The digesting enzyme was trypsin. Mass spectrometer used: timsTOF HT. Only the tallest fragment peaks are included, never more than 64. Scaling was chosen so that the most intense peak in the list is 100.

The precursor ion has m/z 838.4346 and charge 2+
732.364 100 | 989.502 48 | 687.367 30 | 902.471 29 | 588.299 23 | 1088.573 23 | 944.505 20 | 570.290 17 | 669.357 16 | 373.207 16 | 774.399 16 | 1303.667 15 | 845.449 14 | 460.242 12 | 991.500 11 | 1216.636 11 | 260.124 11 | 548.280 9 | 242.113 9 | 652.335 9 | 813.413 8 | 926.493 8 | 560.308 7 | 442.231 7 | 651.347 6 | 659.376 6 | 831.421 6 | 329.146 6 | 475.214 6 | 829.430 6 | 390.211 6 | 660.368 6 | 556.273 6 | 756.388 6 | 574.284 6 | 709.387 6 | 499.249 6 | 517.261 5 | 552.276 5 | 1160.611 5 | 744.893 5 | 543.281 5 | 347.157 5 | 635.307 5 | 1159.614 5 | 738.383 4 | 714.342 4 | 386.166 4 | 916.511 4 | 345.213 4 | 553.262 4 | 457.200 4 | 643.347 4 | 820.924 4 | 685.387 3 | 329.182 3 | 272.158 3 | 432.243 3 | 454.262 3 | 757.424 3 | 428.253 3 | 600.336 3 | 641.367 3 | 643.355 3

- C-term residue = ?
  That is arginine (R).

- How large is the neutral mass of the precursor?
  From (m/z − 1.00728) × 2 we get 1674.855 Da.

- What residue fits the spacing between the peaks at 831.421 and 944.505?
  The gap amounts to 113.084; the matching residue is leucine or isoleucine (L/I) at residue mass 113.084.

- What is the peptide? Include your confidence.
  STALSGAVSGLPSGTTNR
Conf.: 99%

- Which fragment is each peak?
  m/z 390.211: y3
m/z 548.280: y5
m/z 635.307: y6
m/z 732.364: y7
m/z 845.449: y8
m/z 902.471: y9
m/z 989.502: y10
m/z 1088.573: y11
m/z 1159.614: y12
m/z 1216.636: y13
m/z 1303.667: y14
m/z 652.335: y14(2+)
m/z 260.124: b3
m/z 373.207: b4
m/z 460.242: b5
m/z 517.261: b6
m/z 588.299: b7
m/z 687.367: b8
m/z 774.399: b9
m/z 831.421: b10
m/z 944.505: b11
m/z 242.113: b3-H2O
m/z 442.231: b5-H2O
m/z 499.249: b6-H2O
m/z 570.290: b7-H2O
m/z 669.357: b8-H2O
m/z 756.388: b9-H2O
m/z 813.413: b10-H2O
m/z 926.493: b11-H2O
m/z 345.213: a4
m/z 432.243: a5
m/z 560.308: a7
m/z 659.376: a8
m/z 916.511: a11
m/z 829.430: prec-H2O(2+)
m/z 272.158: internal-ALS
m/z 329.182: internal-ALSG
m/z 347.157: internal-SGTT
m/z 1160.611: y12 13C

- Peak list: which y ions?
  y3, y5, y6, y7, y8, y9, y10, y11, y12, y13 and y14.

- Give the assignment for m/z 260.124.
  The ion at m/z 260.124 is b3, corresponding to the first 3 residues (STA), charge 1+.

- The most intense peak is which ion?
  The peak at m/z 732.364 comes from y7, that is, the last 7 residues (PSGTTNR), charge 1+.

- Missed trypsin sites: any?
  None present.